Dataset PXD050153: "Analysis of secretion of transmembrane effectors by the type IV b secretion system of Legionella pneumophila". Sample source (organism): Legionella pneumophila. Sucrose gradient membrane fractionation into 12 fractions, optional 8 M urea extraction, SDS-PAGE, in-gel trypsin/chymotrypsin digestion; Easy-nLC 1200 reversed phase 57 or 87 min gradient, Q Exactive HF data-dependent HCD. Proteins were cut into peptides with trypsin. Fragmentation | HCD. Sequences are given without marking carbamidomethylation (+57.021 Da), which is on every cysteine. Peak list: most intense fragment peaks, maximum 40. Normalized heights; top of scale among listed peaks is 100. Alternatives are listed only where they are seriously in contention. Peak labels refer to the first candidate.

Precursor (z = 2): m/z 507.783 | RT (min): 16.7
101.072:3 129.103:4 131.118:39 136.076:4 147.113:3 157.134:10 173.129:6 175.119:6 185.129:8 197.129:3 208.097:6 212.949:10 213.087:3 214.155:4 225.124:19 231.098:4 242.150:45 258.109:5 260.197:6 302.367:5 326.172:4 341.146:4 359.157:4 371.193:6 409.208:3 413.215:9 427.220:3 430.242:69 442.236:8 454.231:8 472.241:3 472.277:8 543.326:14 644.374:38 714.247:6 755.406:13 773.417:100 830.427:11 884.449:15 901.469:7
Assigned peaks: {"175.12": "y1", "430.24": "y4", "543.33": "y5", "644.37": "y6", "773.42": "y7", "901.47": "y8", "242.15": "b2", "371.19": "b3", "472.24": "b4", "413.22": "y4-NH3", "755.41": "y7-H2O", "884.45": "y8-NH3", "442.24": "y8-H2O^2", "225.12": "b2-NH3", "454.23": "b4-H2O", "214.16": "a2", "213.09": "internal ET-H2O", "231.10": "internal ET", "258.11": "internal QE", "341.15": "internal QET-H2O", "359.16": "internal QET", "101.07": "immonium Q"}
Peptide: LQETIPTGR [99%]
Chemical formula: C43H75N13O15
Calculated monoisotopic mass: 1013.5506 Da
Bonds covered: 6 of 8
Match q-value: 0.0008
Neutral mass: 1013.551 Da
Residues the ladder does not order: P6-G8